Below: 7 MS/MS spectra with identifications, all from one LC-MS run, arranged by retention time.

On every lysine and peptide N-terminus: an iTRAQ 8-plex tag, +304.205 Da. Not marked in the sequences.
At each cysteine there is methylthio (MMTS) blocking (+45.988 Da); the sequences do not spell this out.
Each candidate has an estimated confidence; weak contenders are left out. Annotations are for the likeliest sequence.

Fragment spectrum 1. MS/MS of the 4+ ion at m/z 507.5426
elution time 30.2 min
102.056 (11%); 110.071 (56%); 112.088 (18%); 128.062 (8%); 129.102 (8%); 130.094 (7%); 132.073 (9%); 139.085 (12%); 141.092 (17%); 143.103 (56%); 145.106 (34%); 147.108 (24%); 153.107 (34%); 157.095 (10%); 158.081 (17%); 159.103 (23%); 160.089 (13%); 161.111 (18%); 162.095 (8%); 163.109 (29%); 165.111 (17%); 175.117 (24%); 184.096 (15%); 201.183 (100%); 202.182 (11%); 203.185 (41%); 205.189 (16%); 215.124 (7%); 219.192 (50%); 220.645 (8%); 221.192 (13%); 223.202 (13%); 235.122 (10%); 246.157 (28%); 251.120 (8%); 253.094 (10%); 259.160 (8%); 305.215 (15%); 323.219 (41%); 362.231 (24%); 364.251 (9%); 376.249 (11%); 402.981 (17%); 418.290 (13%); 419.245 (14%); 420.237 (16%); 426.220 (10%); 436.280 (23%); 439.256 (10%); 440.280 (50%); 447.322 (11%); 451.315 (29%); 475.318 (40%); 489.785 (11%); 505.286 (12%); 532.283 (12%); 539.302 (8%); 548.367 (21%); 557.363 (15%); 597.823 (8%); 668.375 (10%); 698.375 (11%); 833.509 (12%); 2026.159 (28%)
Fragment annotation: y1 at 451.32, y2 at 548.37, immonium R-NH3 at 112.09, b2-NH3 at 557.36, b1 at 418.29, y4 at 833.51, b5 2+ at 489.79, b7 2+ at 597.82
Rank 1: IRFQESEERPK
Confidence: highly likely
Not ruled out: none found
Modifications: only the fixed ones | Organism: Homo sapiens | Order taken from the database: R2-E5, S6-E7, E8-R9

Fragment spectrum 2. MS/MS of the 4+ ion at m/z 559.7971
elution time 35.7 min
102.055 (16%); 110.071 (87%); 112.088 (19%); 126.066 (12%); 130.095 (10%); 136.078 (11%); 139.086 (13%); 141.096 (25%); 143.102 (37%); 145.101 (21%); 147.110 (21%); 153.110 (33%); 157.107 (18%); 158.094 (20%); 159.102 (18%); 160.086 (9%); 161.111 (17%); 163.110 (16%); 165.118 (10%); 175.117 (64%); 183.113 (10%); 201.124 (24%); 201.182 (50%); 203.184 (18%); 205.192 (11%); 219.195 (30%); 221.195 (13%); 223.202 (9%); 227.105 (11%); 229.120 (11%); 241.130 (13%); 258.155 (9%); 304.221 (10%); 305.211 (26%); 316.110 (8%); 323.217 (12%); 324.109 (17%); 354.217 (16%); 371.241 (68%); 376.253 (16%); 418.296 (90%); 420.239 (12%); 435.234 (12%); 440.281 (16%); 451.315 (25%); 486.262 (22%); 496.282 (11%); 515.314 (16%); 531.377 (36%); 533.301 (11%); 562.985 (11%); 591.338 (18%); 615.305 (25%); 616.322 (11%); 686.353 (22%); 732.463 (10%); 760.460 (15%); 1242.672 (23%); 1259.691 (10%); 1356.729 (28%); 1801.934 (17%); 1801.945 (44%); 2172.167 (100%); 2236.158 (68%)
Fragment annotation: y3-CH4SO at 371.24, p at 2236.16, y1 at 175.12, b9-NH3 at 1356.73, intact tag at 305.21, y5-CH4SO at 615.31, b8-NH3 at 1242.67, y1-NH3 at 158.09, immonium R-NH3 at 112.09, y1-H2O at 157.11, b13 at 1801.93, b1 at 376.25, immonium E at 102.06, b4 at 760.46, y3 at 435.23, b12 3+ at 562.99, b10 3+ at 496.28, b8 at 1259.69, a4 at 732.46, y2-CH4SO at 258.16
Rank 1: ARVEVERDNLAEDIM(ox)R
Confidence: highly likely
Not ruled out: none found
Modifications: oxidation on M15 | Organism: Homo sapiens | Order taken from the database: R2-E4, V5-D8, N9-L10, A11-E12, I14-M15

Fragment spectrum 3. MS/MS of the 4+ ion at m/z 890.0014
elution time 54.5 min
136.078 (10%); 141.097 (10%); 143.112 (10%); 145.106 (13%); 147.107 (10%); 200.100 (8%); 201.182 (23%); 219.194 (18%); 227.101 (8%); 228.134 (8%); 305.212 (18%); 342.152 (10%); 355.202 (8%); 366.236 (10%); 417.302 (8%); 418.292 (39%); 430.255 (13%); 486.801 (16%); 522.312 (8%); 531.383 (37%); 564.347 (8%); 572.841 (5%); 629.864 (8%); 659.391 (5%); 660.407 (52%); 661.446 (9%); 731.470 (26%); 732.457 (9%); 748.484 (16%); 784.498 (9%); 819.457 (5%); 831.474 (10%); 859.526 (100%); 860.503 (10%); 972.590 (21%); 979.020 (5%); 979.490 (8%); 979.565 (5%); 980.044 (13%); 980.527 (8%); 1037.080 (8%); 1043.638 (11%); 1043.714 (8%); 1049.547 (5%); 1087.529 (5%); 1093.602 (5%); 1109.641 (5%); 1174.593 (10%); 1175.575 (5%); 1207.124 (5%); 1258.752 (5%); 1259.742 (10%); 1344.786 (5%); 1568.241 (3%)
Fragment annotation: b5 at 859.53, b1 at 418.29, b2 at 531.38, b4 at 731.47, b6 at 972.59, intact tag at 305.21, b7 at 1043.64, immonium Y at 136.08, y4 at 784.50, int(GGI) at 228.13, b10 at 1258.75, y16 2+ at 1093.60, y7 at 1109.64
Rank 1: LLEAQIATGGIIDPEESHRLPVEVAYK
Confidence: highly likely
Not ruled out: none found
Modifications: only the fixed ones | Organism: Homo sapiens | Order taken from the database: E3-A4, T8-G10, I12-L20, P21-E23, V24-K27

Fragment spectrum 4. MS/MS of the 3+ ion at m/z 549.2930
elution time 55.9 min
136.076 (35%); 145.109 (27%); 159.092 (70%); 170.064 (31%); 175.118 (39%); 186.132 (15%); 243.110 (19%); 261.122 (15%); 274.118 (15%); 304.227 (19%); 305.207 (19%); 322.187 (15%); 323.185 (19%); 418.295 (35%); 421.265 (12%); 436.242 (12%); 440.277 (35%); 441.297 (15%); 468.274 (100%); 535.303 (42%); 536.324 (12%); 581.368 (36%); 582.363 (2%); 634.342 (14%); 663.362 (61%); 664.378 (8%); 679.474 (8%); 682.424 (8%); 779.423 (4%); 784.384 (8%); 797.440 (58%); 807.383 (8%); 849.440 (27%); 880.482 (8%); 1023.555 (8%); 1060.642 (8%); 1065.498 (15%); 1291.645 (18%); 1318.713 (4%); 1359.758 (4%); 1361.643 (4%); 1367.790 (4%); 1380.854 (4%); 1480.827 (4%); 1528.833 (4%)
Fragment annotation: b1 at 468.27, immonium W at 159.09, y5 at 663.36, b4 at 797.44, y4 at 535.30, y1 at 175.12, b2 at 581.37, immonium Y at 136.08, a1 at 440.28, y6 at 849.44, int(QN) at 243.11, y2 at 322.19, y8 at 1065.50, b4-H2O at 779.42
Rank 1: YITDWQNVFR
Confidence: almost certain
Not ruled out: none found
Modifications: only the fixed ones | Organism: Homo sapiens | Order taken from the database: T3-D4, N7-V8

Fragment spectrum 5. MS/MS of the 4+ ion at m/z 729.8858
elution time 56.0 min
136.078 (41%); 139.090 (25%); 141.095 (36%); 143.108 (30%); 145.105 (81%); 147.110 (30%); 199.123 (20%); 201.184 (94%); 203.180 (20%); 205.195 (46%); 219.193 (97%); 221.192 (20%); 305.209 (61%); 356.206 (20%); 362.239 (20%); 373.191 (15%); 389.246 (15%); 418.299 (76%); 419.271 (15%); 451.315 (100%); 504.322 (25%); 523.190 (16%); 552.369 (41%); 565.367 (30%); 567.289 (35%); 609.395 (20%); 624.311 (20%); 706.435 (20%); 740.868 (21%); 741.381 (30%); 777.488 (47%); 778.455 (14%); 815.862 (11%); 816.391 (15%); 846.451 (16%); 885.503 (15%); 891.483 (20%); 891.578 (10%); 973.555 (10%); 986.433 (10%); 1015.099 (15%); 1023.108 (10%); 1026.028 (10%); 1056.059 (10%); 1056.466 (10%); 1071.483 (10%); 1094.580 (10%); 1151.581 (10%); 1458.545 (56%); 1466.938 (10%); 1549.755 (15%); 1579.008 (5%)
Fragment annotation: y1 at 451.32, y4 at 777.49, y2 at 552.37, b8-H2O 2+ at 567.29, b11 2+ at 740.87, b1 at 362.24, b5 at 846.45, y4 2+ at 389.25, y6-NH3 at 973.56, b8 at 1151.58
Rank 1: GHFEAFGTLTDCVVVVNPQTK
Confidence: highly likely
Not ruled out: none found
Modifications: only the fixed ones | Organism: Homo sapiens | Order taken from the database: H2-A5, F6-T8, L9-D11, C12-N17, P18-Q19

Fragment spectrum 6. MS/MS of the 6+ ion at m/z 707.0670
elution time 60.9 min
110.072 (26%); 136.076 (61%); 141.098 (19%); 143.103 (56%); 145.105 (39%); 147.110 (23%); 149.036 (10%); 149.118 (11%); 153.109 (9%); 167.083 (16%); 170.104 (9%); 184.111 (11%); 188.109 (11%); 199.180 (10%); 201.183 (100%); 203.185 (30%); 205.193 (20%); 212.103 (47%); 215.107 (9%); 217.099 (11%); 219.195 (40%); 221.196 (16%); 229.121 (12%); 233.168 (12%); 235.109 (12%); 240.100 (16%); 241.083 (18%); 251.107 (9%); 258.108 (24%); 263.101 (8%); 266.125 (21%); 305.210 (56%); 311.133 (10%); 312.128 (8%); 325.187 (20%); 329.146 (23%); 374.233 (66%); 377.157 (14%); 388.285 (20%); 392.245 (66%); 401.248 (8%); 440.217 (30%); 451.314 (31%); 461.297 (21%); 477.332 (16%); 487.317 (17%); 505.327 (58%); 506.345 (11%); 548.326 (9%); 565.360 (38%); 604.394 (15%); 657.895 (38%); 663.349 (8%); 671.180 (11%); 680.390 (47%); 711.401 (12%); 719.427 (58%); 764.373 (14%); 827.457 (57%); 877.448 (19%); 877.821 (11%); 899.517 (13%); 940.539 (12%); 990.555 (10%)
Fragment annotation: b1 at 392.25, immonium Y at 136.08, b4 at 719.43, b2 at 505.33, y4 at 827.46, intact tag at 305.21, y3 at 680.39, y2 at 565.36, b6 2+ at 657.90, y1 at 451.31, int(PNLD) at 440.22, immonium H at 110.07, int(QEA) at 329.15, int(PNL) at 325.19, b2-H2O at 487.32, a2 at 477.33, b3 at 604.39, int(DYK) at 711.40, y5 at 940.54, int(QEA-H2O) at 311.13, y2-NH3 at 548.33, y3-NH3 at 663.35
Rank 1: SIVDYKPNLDLLEQQHQLIQEALIFDNK
Confidence: highly likely
Not ruled out: none found
Modifications: only the fixed ones | Organism: Homo sapiens | Order taken from the database: Y5-K6, P7-L23

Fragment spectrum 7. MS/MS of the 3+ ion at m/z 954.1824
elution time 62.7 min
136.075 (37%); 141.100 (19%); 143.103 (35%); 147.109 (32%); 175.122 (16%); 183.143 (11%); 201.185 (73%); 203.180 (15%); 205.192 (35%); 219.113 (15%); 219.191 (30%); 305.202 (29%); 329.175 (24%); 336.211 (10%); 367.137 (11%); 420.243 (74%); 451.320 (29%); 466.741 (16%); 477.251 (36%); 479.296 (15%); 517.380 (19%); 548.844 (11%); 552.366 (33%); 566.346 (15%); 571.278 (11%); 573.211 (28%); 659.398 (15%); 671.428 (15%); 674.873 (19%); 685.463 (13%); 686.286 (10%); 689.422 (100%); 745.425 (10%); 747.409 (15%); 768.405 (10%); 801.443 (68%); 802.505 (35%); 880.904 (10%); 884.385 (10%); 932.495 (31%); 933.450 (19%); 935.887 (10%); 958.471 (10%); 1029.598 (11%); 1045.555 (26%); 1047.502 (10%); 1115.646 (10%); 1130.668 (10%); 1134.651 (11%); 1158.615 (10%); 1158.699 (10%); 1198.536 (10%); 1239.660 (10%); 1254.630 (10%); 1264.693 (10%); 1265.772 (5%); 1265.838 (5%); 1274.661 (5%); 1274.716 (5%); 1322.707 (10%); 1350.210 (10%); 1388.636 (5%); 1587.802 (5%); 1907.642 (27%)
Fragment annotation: y3 at 689.42, b1 at 420.24, b5 at 801.44, y4 at 802.51, y2 at 552.37, b6 at 932.50, y1 at 451.32, b7 at 1045.56, y3-H2O 2+ at 336.21, y7 at 1130.67
Rank 1: DGPLNMILDDGGDLTNLIHTK
Confidence: highly likely
Not ruled out: none found
Modifications: only the fixed ones | Organism: Homo sapiens | Order taken from the database: G2-N5, L8-L14, T15-L17

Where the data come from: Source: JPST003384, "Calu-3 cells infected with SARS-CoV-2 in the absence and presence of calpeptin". The sample originates from Homo sapiens. The study examines how the proteome of the human lung adenocarcinoma cell line Calu-3 changes on SARS-CoV-2 infection. Infection was done with and without calpeptin, a cysteine protease inhibitor that acts on the viral protease Mpro and on host cathepsin L and calpain. Each sample was fractionated, apparently by cation exchange, and the fractions were analysed by LC-MS/MS. Cell lysate proteins digested and fractionated (apparently cation exchange, CEX fractions); 85 min LC gradient on a TripleTOF 5600. Experimental condition: strain: Calu-3; material: cells. Enzymatic digestion was performed using trypsin. Instrument of acquisition: TripleTOF 5600.